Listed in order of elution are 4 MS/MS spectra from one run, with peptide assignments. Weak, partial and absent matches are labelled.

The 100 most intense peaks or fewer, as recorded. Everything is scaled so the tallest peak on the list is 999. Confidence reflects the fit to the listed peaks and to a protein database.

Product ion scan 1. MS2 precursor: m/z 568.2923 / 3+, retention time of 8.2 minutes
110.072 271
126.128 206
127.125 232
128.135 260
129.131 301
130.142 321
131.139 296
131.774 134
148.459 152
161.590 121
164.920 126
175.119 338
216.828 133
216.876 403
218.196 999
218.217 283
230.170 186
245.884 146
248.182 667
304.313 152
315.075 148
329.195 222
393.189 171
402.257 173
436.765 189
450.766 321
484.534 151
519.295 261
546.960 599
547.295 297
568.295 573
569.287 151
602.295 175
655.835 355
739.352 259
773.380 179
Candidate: no peptide assigned

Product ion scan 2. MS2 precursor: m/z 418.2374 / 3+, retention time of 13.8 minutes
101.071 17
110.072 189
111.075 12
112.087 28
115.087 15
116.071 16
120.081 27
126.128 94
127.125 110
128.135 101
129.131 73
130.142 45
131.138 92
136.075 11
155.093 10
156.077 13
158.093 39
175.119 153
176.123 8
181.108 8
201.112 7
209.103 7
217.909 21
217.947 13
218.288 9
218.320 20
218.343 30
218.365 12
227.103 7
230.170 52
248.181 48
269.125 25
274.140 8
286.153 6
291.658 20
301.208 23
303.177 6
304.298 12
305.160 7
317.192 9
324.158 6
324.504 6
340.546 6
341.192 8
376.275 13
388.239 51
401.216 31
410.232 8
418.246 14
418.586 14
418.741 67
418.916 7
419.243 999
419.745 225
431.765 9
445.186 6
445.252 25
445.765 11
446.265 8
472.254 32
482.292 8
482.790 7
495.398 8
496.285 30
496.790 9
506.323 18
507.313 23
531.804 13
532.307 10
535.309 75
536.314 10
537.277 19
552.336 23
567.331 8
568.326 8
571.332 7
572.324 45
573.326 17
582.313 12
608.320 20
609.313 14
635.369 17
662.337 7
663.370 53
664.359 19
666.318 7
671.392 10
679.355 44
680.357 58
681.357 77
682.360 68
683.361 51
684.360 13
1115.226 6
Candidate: (tmt)-LNDVHQAAR, weak, 55%; alternatively something else, weak, 45%
Assigned peaks: y1 at 175.12 | y3 at 317.19 | y4 at 445.25 | y5 at 582.31 | y5++ at 291.66 | y6++ at 341.19 | b3 at 572.32 | b4 at 671.39 | y1-NH3 at 158.09 | y6-NH3 at 664.36 | imm Q at 101.07 | imm H at 110.07 | imm R-NH3 at 112.09 | whole tag at 230.17 | reporter ion at 126.13 | reporter ion at 127.13 | reporter ion at 128.14 | reporter ion at 129.13 | reporter ion at 130.14 | reporter ion at 131.14 | imm H isotope at 111.08 | y1 isotope at 176.12 | b3 isotope at 573.33

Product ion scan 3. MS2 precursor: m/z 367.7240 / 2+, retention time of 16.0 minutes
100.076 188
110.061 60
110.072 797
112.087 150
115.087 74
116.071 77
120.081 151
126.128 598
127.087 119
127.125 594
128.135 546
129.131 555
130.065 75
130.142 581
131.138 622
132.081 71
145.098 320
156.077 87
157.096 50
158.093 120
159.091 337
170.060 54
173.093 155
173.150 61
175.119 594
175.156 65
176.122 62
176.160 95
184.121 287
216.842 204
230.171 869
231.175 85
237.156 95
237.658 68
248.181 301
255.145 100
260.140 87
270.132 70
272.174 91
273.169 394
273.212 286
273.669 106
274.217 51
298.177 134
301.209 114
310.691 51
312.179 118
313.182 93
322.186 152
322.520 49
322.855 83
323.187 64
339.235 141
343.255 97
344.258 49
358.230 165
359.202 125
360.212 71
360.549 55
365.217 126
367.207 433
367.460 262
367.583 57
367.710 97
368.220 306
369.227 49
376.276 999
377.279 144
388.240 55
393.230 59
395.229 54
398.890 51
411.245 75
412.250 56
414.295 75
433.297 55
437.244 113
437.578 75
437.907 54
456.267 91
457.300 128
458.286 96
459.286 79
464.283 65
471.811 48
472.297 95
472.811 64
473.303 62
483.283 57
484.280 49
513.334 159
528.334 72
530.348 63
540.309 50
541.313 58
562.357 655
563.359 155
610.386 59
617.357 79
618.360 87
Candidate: none found

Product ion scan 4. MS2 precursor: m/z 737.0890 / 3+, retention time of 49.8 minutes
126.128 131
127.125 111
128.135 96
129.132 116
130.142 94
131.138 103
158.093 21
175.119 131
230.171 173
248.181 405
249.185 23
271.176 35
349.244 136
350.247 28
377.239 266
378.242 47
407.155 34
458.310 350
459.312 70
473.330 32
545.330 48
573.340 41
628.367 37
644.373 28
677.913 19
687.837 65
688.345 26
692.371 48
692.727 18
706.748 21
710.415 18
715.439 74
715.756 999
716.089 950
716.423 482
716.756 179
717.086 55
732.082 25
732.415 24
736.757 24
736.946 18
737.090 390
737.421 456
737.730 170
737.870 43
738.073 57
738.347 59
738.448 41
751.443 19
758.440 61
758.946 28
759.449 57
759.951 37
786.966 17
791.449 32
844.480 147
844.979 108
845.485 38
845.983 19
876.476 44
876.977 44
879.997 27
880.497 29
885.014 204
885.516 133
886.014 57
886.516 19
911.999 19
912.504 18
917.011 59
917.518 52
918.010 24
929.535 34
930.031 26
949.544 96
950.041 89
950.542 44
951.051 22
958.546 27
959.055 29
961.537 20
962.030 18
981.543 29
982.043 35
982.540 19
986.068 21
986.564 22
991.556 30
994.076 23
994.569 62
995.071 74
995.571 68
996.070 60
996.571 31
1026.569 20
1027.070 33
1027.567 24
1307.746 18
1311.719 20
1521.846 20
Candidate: not identified

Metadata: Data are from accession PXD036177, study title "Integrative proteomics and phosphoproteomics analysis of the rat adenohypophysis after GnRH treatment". Origin (species): Rattus norvegicus. The sample: material: adenohypophysis; multiplexed conditions: negative control and GnRH (gonadorelin) treated. The peptides result from digestion with trypsin. Run on Q Exactive HF, fragmented with HCD.